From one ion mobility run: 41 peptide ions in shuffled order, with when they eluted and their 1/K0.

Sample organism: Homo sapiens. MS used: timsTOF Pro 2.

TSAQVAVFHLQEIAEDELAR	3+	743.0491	86.9	0.927
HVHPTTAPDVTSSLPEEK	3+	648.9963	44.0	0.915
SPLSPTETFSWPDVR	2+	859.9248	81.4	1.096
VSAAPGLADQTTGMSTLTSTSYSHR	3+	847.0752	61.6	1.092
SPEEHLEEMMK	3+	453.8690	53.1	0.808
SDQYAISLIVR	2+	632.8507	73.4	0.974
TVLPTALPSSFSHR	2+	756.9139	63.8	1.105
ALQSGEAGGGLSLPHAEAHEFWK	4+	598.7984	66.3	0.950
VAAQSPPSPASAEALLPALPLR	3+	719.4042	91.7	1.017
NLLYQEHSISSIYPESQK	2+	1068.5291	64.6	1.241
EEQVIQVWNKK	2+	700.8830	49.4	1.041
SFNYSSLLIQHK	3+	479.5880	64.5	0.811
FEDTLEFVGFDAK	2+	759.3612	83.6	1.033
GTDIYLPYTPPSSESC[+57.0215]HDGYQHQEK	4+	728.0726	58.0	0.988
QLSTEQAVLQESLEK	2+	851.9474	65.2	1.107
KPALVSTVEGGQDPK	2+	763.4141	39.1	1.045
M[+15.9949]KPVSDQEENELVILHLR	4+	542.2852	65.4	0.865
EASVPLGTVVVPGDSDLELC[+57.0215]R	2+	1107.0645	84.2	1.263
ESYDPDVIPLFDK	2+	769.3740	83.5	1.050
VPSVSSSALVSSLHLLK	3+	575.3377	80.6	0.927
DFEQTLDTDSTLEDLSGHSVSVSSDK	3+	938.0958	79.2	1.048
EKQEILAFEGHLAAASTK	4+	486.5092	59.5	0.798
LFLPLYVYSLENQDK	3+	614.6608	97.9	0.939
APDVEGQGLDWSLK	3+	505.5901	70.7	0.805
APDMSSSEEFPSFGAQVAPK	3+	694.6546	72.7	0.998
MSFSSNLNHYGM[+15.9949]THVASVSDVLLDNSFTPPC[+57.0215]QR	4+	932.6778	83.2	0.937
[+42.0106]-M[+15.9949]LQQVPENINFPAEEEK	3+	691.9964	80.2	0.935
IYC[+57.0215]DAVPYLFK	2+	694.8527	78.5	1.009
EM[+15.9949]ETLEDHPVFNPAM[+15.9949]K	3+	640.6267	53.9	0.987
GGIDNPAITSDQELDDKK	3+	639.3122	49.7	0.932
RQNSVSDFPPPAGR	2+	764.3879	38.7	1.028
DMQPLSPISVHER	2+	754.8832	57.5	1.025
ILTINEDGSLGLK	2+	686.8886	70.8	1.019
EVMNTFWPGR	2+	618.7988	68.4	0.928
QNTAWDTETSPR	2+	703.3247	40.1	1.004
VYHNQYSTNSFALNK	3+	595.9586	46.5	0.845
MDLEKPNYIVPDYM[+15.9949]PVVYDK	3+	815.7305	76.8	0.964
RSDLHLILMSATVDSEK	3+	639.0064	66.1	0.968
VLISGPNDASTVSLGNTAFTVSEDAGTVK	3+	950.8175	83.7	1.138
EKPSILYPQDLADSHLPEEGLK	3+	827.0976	72.3	1.015
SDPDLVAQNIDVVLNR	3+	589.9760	82.3	0.868